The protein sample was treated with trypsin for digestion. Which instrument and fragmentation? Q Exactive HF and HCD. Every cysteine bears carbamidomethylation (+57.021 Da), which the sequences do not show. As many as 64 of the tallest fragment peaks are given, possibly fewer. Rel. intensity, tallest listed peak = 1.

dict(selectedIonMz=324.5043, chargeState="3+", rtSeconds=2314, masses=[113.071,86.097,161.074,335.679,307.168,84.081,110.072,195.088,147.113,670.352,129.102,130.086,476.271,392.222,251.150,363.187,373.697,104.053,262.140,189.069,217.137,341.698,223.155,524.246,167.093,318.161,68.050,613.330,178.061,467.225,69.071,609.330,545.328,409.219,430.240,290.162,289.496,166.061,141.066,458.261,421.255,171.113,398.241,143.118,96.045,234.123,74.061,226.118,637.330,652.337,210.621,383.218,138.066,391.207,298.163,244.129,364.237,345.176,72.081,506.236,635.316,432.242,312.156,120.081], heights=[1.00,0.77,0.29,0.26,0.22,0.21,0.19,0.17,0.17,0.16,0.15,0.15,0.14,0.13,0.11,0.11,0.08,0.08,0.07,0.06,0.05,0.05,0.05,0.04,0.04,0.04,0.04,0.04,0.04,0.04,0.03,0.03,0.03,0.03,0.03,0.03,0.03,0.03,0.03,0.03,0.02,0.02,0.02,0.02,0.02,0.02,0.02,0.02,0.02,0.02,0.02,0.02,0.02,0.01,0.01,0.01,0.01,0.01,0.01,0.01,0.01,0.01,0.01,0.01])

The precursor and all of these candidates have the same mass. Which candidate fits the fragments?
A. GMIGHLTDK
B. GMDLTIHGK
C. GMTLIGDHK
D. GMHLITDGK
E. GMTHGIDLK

Candidate A. Ion types: b and y; matched: 11 for A, 4 for B, 5 for C, 4 for D and 6 for E.

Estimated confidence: 99%
Explained peaks:
74.06	y1 2+
84.08	Imm-K-NH3
86.10	Imm-L/I
104.05	Imm-M
110.07	Imm-H
129.10	y1-H2O
130.09	y1-NH3
143.12	IG-CO internal
147.11	y1
161.07	a2
167.09	GH-CO internal
171.11	IG internal
189.07	b2
195.09	GH internal
223.16	HL-CO internal
244.13	y2-H2O
251.15	HL internal
262.14	y2
298.16	y5-H2O 2+
307.17	y5 2+
335.68	y6 2+
345.18	y3-H2O
363.19	y3
383.22	y7-H2O 2+
392.22	y7 2+
409.22	GHLT internal
421.26	IGHL internal
458.26	y4-H2O
467.23	HLTD internal
476.27	y4
613.33	y5
652.34	y6-H2O
670.35	y6